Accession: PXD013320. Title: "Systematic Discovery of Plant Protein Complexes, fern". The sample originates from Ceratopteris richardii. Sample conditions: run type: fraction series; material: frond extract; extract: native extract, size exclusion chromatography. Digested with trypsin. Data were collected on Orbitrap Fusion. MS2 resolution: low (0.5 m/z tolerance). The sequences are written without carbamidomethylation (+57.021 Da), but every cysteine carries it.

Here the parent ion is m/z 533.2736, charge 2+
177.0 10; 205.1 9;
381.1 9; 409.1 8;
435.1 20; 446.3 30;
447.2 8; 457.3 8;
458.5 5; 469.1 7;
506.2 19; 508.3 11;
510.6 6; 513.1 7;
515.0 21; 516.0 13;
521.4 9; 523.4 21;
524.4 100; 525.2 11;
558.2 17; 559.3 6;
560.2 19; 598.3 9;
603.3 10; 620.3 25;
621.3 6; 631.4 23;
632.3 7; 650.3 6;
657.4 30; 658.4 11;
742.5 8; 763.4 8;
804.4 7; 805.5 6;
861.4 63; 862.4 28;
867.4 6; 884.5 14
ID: GFGFVTFYK (prob. 99%)
Molecular formula: C55H72N10O12
Mass error: -0.4 ppm
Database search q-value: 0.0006
Protein match: RRM domain-containing protein (KP509_34G070600, A0A8T2QLH4)
Neutral mass: 1064.533 Da
Annotation:
177.0 10 "a2"; 205.1 9 "b2";
381.1 9 "n/a"; 409.1 8 "b4";
435.1 20 "n/a"; 446.3 30 "n/a";
447.2 8 "n/a"; 457.3 8 "y3";
458.5 5 "n/a"; 469.1 7 "n/a";
506.2 19 "n/a"; 508.3 11 "b5";
510.6 6 "n/a"; 513.1 7 "n/a";
515.0 21 "n/a"; 516.0 13 "n/a";
521.4 9 "n/a"; 523.4 21 "n/a";
524.4 100 "prec-H2O^2"; 525.2 11 "n/a";
558.2 17 "y4"; 559.3 6 "y4 M+1";
560.2 19 "n/a"; 598.3 9 "n/a";
603.3 10 "n/a"; 620.3 25 "n/a";
621.3 6 "n/a"; 631.4 23 "n/a";
632.3 7 "n/a"; 650.3 6 "n/a";
657.4 30 "y5"; 658.4 11 "y5 M+1";
742.5 8 "n/a"; 763.4 8 "n/a";
804.4 7 "y6"; 805.5 6 "n/a";
861.4 63 "y7"; 862.4 28 "y7 M+1";
867.4 6 "n/a"; 884.5 14 "n/a"